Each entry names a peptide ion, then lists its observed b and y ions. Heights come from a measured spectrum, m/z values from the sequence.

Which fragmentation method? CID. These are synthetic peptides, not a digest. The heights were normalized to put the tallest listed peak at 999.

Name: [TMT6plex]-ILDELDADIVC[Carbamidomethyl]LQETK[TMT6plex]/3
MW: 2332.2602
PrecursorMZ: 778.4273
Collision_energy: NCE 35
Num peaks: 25
343.254 29 b1
367.716 44 y4(2+)
376.276 734 y1
424.258 29 y5(2+)
456.338 15 b2
477.323 999 y2
504.273 176 y6(2+)
553.807 118 y7(2+)
571.365 44 b3
606.366 587 y3
610.350 15 y8(2+)
700.408 73 b4
703.382 15 y10(2+)
734.425 529 y4
760.895 44 y11(2+)
813.492 73 b5
847.509 162 y5
999.556 73 b7
1007.539 294 y6
1106.608 103 y7
1114.583 338 b8
1227.667 294 b9
1326.735 529 b10
1486.766 59 b11
1599.850 103 b12

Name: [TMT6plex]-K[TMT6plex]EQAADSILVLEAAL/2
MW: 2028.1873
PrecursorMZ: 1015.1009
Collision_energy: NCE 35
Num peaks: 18
594.835 120 b7(2+)
651.377 270 b8(2+)
707.919 769 b9(2+)
716.471 20 b2
757.453 999 b10(2+)
813.995 490 b11(2+)
844.529 10 b3
878.516 949 b12(2+)
914.035 869 b13(2+)
915.566 40 b4
949.554 240 b14(2+)
986.604 20 b5
1101.630 130 b6
1188.662 20 b7
1301.747 60 b8
1414.831 60 b9
1513.899 70 b10
1626.983 10 b11

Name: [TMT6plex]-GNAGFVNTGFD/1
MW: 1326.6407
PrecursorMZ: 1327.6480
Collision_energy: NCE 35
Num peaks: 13
401.235 90 b2
472.272 160 b3
529.293 190 b4
676.362 599 b5
775.430 609 b6
799.362 80 y7
856.384 20 y8
889.473 689 b7
927.421 30 y9
990.521 390 b8
1041.464 20 y10
1047.542 420 b9
1194.610 999 b10

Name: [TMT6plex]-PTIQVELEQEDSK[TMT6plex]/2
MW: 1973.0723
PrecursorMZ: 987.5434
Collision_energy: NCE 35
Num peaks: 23
327.223 30 b1
376.276 110 y1
428.271 240 b2
463.308 999 y2
541.355 450 b3
578.335 220 y3
669.413 549 b4
707.377 90 y4
768.482 310 b5
824.436 30 y12(2+)
835.436 440 y5
897.524 809 b6
964.478 410 y6
1010.608 270 b7
1077.562 440 y7
1139.651 619 b8
1206.605 150 y8
1267.710 90 b9
1305.674 190 y9
1396.752 130 b10
1433.732 200 y10
1511.779 669 b11
1546.816 30 y11

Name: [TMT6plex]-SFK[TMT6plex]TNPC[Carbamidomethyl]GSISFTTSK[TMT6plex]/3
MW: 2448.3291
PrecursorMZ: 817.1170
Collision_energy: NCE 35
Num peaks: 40
317.202 15 b1
376.276 294 y1
411.268 44 b3(2+)
461.792 132 b4(2+)
463.308 250 y2
464.271 29 b2
506.797 29 y7(2+)
518.813 455 b5(2+)
550.313 29 y8(2+)
564.355 264 y3
567.340 88 b6(2+)
578.824 44 y9(2+)
647.355 220 b7(2+)
658.840 88 y10(2+)
665.403 367 y4
675.866 235 b8(2+)
707.366 235 y11(2+)
719.382 896 b9(2+)
764.387 940 y12(2+)
775.924 999 b10(2+)
812.472 132 y5
819.440 59 b11(2+)
821.529 29 b3
892.974 118 b12(2+)
899.504 793 y6
922.576 88 b4
943.498 206 b13(2+)
993.540 44 y14(2+)
994.022 44 b14(2+)
1012.588 176 y7
1036.619 206 b5
1037.538 264 b15(2+)
1067.074 73 y15(2+)
1099.620 103 y8
1156.641 103 y9
1293.703 29 b7
1316.672 29 y10
1413.724 147 y11
1437.756 15 b9
1628.815 29 y13

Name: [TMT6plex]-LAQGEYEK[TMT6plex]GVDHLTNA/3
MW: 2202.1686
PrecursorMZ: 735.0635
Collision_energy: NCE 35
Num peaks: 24
305.146 15 y3
343.254 29 b1
414.291 44 b2
418.230 15 y4
542.350 59 b3
555.289 88 y5
592.335 29 y9(2+)
599.371 44 b4
656.857 44 y10(2+)
670.315 73 y6
689.393 191 b8(2+)
717.903 132 b9(2+)
728.414 15 b5
738.388 29 y11(2+)
767.438 338 b10(2+)
769.384 15 y7
824.951 999 b11(2+)
891.477 44 b6
893.480 720 b12(2+)
895.450 29 y14(2+)
930.968 29 y15(2+)
950.022 206 b13(2+)
1000.546 29 b14(2+)
1020.520 73 b7

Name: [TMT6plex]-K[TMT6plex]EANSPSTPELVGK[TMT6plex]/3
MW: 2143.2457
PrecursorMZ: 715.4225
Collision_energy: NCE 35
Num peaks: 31
358.739 60 b2(2+)
376.276 70 y1
394.258 30 b3(2+)
433.297 599 y2
436.276 110 y6(2+)
451.279 140 b4(2+)
486.800 30 y7(2+)
494.795 270 b5(2+)
532.366 500 y3
543.321 50 b6(2+)
578.842 70 y9(2+)
587.428 420 b1
622.358 50 y10(2+)
637.361 939 b8(2+)
645.450 310 y4
750.409 659 b10(2+)
774.492 80 y5
787.508 30 b3
806.951 619 b11(2+)
856.485 490 b12(2+)
871.545 999 y6
884.996 50 b13(2+)
901.551 80 b4
972.593 90 y7
988.583 150 b5
1059.625 50 y8
1156.677 100 y9
1172.668 50 b7
1243.710 20 y10
1273.715 150 b8
1428.790 10 y12

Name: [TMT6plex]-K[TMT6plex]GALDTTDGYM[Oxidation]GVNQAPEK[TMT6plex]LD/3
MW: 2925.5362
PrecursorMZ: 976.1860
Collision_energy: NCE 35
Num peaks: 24
472.302 222 b5(2+)
587.428 111 b1
621.848 55 y9(2+)
630.864 555 b8(2+)
659.374 111 b9(2+)
715.487 55 b3
733.429 55 y4
740.906 111 b10(2+)
814.424 167 b11(2+)
830.482 999 y5
842.934 333 b12(2+)
892.469 389 b13(2+)
901.519 389 y6
943.598 278 b5
949.490 278 b14(2+)
1013.519 333 b15(2+)
1029.578 55 y7
1049.038 610 b16(2+)
1049.994 111 y17(2+)
1143.621 222 y8
1260.720 111 b8
1299.711 111 y10
1480.805 55 b10
1666.831 55 y13

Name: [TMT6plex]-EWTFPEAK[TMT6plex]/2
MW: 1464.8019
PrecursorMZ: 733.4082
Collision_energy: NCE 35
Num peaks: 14
359.213 280 b1
376.276 130 y1
447.313 330 y2
545.292 200 b2
576.355 30 y3
646.340 370 b3
673.408 999 y4
793.408 519 b4
820.477 330 y5
890.461 10 b5
921.524 280 y6
1019.504 230 b6
1090.541 80 b7
1107.604 300 y7

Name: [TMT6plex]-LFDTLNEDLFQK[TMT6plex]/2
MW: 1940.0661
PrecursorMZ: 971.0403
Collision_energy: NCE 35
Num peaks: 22
343.254 140 b1
376.276 160 y1
490.323 130 b2
504.334 150 y2
605.350 999 b3
651.403 190 y3
706.397 160 b4
764.487 719 y4
819.481 170 b5
879.514 230 y5
933.524 170 b6
1008.556 110 y6
1062.567 160 b7
1122.599 270 y7
1177.594 569 b8
1235.683 140 y8
1290.678 130 b9
1336.731 849 y9
1437.746 140 b10
1451.758 180 y10
1565.805 130 b11
1598.826 230 y11

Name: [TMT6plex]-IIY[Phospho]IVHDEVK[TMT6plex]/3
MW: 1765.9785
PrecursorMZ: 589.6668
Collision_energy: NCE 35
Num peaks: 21
343.254 120 b1
360.210 10 y4(2+)
376.276 889 y1
428.740 819 y5(2+)
456.338 100 b2
475.344 500 y2
478.274 50 y6(2+)
524.793 669 b6(2+)
534.816 60 y7(2+)
582.307 340 b7(2+)
604.387 569 y3
646.828 709 b8(2+)
656.331 60 y8(2+)
696.362 330 b9(2+)
699.368 110 b3
712.873 80 y9(2+)
719.414 999 y4
812.452 340 b4
856.473 130 y5
911.520 899 b5
955.541 20 y6

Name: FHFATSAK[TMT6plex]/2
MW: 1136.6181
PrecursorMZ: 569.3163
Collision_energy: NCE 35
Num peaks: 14
285.135 759 b2
376.276 310 y1
427.253 10 y6(2+)
432.203 460 b3
447.313 260 y2
495.782 170 y7(2+)
503.240 230 b4
534.345 410 y3
604.288 180 b5
635.393 470 y4
691.320 130 b6
706.430 559 y5
762.357 120 b7
853.498 999 y6

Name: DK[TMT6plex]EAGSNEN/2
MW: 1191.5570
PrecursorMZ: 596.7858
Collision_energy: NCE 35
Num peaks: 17
262.103 50 y2
376.146 50 y3
409.216 10 b6(2+)
463.178 60 y4
466.238 90 b7(2+)
473.292 160 b2
520.200 140 y5
530.759 999 b8(2+)
539.272 50 y8(2+)
591.237 10 y6
602.335 150 b3
673.372 320 b4
720.279 90 y7
730.393 150 b5
817.425 170 b6
931.468 140 b7
1060.511 40 b8

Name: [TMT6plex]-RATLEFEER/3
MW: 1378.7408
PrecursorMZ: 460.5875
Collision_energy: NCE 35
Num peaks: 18
175.119 170 y1
193.639 30 b1(2+)
279.682 30 b3(2+)
290.640 10 y4(2+)
304.162 639 y2
336.224 30 b4(2+)
400.745 250 b5(2+)
433.204 50 y3
474.279 120 b6(2+)
497.746 10 y8(2+)
538.801 999 b7(2+)
580.273 190 y4
603.322 549 b8(2+)
709.315 80 y5
800.483 30 b5
822.399 20 y6
923.447 10 y7
947.551 20 b6